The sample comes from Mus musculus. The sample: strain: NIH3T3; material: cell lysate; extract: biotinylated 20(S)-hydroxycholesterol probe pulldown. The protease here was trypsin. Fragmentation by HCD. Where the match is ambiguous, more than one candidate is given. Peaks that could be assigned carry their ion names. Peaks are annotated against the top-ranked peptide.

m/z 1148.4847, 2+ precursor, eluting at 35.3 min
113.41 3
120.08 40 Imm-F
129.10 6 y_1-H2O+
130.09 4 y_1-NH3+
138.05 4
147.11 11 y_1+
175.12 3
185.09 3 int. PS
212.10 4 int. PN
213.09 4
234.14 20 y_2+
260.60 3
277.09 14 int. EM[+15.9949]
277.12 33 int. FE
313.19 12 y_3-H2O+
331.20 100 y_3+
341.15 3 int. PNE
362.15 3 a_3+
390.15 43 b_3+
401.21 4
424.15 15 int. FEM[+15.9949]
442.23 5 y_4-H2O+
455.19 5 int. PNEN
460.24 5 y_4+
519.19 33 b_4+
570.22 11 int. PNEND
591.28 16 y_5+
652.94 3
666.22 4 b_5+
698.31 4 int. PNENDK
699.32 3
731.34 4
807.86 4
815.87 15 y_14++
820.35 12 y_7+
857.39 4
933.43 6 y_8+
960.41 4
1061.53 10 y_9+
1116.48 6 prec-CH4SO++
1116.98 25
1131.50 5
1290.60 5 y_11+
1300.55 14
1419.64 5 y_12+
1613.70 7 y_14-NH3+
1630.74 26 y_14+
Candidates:
- C[+39.9949]VFEM[+15.9949]PNENDKLNDMEPSK	more likely than not
Neutral mass: 2294.955 Da